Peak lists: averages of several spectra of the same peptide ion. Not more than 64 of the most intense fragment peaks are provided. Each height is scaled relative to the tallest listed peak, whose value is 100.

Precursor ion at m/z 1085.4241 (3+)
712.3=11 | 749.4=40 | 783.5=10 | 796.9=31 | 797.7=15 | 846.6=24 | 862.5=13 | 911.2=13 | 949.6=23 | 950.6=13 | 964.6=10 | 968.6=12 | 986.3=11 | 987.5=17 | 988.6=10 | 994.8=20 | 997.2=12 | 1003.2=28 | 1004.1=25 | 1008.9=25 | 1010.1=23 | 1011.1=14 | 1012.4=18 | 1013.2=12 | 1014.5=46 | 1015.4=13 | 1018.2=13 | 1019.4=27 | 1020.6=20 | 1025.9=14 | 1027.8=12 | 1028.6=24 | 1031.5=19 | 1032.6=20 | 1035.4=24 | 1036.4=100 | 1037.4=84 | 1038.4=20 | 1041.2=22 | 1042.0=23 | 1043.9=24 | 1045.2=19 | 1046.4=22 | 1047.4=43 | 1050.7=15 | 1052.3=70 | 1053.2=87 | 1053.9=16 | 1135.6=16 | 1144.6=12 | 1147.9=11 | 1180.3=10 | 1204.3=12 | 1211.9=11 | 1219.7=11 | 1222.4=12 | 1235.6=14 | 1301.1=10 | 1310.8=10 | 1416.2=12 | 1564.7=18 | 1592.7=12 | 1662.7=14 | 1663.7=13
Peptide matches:
#1 NVKDDGNNS(ph)S(ph)ENEVGGNNDVSSLNNDC(cam)VK (probable)
Modifications: phosphorylation on S9, phosphorylation on S10 and carbamidomethylation on C27; Monoisotopic mass: 3253.2504 Da; Matched intensity: 47%; Bond coverage: 13 of 28
Annotated peaks: {"749.4": "y_6", "862.5": "y_7", "949.6": "y_8", "1036.4": "y_9", "1135.6": "y_10", "1592.7": "y_15", "796.9": "y_15^2", "846.6": "y_16^2", "911.2": "y_17^2", "1032.6": "y_19^2", "1014.5": "y_27^3", "1047.4": "y_28^3", "1662.7": "b_14", "1003.2": "b_18^2", "1310.8": "b_24^2", "1564.7": "b_14-H3PO4", "1144.6": "b_21-H2O^2", "1053.2": "precursor-H3PO4^3", "950.6": "y_8 13C", "1037.4": "y_9 13C", "1663.7": "b_14 13C"}

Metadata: Species: Plasmodium falciparum. For these spectra the fragmentation method was CID. Fragments were measured at unit resolution, so match them within 0.5 m/z.